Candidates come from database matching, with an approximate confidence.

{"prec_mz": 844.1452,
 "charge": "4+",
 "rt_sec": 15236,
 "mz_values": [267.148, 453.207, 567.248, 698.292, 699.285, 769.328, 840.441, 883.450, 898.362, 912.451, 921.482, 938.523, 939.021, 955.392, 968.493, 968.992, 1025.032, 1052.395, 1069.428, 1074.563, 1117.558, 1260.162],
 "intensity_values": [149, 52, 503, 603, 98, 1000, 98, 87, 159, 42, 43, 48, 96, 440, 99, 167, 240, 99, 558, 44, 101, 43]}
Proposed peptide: VLDGYDSLMTTNLLHGFLWQNGEAMNYDR
Estimated confidence: fairly high
Other candidates: -
Mods: none; Error: -0.8 ppm; Matched intensity: 72%; Cleavages seen: 7 of 28; Protein: Acylneuraminate cytidylyltransferase (PP_1790, Q88LY6); Organism: Pseudomonas putida; Observed mass: 3372.552 Da
Marked peaks: 453.207 [y3 +YDR]; 567.248 [y4 +N]; 698.292 [y5 +M]; 769.328 [y6 +A]; 898.362 [y7 +E]; 955.392 [y8 +G]; 1069.428 [y9 +N]; 1052.395 [y9-NH3]

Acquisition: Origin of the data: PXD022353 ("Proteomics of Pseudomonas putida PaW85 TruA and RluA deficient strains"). The material is from Pseudomonas putida KT2440. Experimental condition: strain: PaW85 (KT2440 isogenic); material: whole cells; genotype: wild type; medium: M9 glucose + casamino acids; time: mid-log phase. Protein cleavage by trypsin. Which instrument? LTQ Orbitrap XL.